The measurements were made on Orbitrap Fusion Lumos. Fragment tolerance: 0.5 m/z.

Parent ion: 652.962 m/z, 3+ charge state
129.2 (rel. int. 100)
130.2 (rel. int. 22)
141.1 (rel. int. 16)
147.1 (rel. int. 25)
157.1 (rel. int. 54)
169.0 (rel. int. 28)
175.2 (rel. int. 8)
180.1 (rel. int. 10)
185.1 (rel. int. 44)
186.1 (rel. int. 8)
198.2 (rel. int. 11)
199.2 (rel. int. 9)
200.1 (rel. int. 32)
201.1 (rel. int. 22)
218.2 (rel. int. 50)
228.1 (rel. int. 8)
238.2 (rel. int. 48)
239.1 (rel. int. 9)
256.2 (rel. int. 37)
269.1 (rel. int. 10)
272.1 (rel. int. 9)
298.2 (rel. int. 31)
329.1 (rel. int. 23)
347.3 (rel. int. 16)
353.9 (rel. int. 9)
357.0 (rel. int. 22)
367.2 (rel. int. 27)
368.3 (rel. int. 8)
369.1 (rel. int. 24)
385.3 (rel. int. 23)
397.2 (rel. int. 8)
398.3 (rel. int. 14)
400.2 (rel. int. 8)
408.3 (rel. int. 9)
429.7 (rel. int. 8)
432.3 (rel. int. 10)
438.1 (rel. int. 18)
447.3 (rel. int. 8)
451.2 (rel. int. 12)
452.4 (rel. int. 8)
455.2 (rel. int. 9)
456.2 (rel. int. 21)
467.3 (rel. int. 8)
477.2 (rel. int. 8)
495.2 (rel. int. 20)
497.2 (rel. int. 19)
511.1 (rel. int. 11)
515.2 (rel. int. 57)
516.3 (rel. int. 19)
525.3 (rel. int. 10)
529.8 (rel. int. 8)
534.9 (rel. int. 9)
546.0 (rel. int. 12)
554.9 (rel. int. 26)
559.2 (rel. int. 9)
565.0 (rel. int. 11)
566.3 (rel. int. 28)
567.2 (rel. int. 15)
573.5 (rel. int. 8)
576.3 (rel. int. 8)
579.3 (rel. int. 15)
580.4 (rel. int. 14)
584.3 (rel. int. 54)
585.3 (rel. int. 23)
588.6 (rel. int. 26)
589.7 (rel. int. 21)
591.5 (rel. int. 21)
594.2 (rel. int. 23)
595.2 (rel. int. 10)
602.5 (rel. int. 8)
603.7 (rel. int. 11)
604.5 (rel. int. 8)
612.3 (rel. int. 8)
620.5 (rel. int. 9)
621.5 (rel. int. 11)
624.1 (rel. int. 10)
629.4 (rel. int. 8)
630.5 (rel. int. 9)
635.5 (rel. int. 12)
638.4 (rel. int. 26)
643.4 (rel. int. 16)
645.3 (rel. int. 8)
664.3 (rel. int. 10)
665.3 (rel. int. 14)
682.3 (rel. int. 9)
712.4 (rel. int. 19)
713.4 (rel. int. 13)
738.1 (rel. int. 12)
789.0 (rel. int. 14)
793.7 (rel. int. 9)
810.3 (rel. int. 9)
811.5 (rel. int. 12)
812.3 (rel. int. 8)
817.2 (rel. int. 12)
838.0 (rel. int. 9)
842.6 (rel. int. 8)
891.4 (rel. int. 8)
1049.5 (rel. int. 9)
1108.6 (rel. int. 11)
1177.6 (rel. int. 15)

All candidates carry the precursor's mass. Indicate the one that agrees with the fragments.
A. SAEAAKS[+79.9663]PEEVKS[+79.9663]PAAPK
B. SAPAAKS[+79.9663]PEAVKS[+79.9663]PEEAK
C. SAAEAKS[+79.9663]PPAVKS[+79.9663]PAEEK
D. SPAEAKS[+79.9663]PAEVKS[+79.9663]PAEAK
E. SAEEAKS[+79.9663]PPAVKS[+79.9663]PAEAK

Pick D, SPAEAKS[+79.9663]PAEVKS[+79.9663]PAEAK.

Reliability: very strong, 99%
Fragment ions:
mz,ion
129.2,y(1)-H2O
147.1,y(1)
157.1,a(2)
185.1,b(2)
200.1,y(2)-H2O
218.2,y(2)
228.1,a(3)
238.2,b(3)-H2O
256.2,b(3)
347.3,y(3)
385.3,b(4)
438.1,b(5)-H2O
456.2,b(5)
515.2,y(5)
516.3,y(5)+i
584.3,b(6) or y(6)-H3PO4
620.5,precursor-H3PO4³⁺
629.4,b(12)-H2O²⁺
638.4,b(12)²⁺ or y(12)-H3PO4²⁺
664.3,y(6)-H2O
665.3,y(6)-NH3
682.3,y(6)
712.4,y(7)-H3PO4
810.3,y(7)
811.5,y(8)-H3PO4
812.3,y(8)-H3PO4+i
1049.5,b(11)-H3PO4